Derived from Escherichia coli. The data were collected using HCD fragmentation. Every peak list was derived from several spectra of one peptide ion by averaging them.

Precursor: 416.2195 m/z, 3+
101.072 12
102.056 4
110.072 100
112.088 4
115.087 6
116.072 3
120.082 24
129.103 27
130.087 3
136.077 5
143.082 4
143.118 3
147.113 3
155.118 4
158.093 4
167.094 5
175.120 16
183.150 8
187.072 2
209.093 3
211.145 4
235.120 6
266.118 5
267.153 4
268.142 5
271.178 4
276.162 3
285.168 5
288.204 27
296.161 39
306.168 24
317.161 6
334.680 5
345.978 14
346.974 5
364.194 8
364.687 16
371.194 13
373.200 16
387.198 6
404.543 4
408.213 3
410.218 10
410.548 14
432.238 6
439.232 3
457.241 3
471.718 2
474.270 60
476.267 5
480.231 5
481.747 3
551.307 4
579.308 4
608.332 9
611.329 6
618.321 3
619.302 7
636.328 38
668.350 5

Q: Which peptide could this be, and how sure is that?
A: QRFFGHGELR
Certainty: confident
Other possibilities: nothing close

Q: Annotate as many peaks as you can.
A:
101.072: a1
102.056: immonium E
110.072: immonium H
112.088: immonium R-NH3
120.082: immonium F
158.093: y1-NH3
175.120: y1
187.072: internal GE
268.142: b2-NH3
271.178: y2-NH3
285.168: b2
288.204: y2
306.168: y5++
334.680: y6++
387.198: b6++
408.213: y7++
410.218: parent-H2O+++
410.548: parent-NH3+++
432.238: b3
457.241: y4-NH3
471.718: b8-NH3++
474.270: y4
480.231: b8++
481.747: y8++
551.307: a4
579.308: b4
608.332: a5
611.329: y5
618.321: b5-H2O
619.302: b5-NH3
636.328: b5
668.350: y6

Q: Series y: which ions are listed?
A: y1, y2, y4, y5, y6, y7 and y8.

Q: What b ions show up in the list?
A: b2, b3, b4, b5, b6 and b8.